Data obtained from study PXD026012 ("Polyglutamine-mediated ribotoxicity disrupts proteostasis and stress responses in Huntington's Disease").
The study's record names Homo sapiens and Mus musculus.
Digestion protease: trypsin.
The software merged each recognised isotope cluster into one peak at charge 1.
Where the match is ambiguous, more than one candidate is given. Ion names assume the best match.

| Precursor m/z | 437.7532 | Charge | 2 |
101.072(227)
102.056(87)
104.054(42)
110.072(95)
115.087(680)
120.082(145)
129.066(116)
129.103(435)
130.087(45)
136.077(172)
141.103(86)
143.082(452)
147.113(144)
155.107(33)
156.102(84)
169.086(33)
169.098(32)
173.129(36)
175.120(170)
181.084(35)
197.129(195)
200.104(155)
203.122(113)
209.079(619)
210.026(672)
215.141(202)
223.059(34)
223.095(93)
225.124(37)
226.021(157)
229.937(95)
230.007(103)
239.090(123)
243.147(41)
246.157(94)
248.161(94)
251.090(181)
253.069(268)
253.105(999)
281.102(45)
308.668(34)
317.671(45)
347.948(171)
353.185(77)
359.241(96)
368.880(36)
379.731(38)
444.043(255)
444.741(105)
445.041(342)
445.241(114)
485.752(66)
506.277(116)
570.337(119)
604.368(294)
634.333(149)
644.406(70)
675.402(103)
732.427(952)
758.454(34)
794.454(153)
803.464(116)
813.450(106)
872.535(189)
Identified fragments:
| m/z | ion |
|---|---|
| 147.11 | y1 |
| 248.16 | y2 |
| 604.37 | y5 |
| 675.40 | y6 |
| 732.43 | y7 |
| 803.46 | y8 |
| 143.08 | b2 |
| 200.10 | b3 |
| 129.10 | y1-H2O |
| 130.09 | y1-NH3 |
| 115.09 | a2 |
Candidate peptides: {"AAGAGK[Lactyl]VTK": "75%"}
Measured neutral mass: 873.492 Da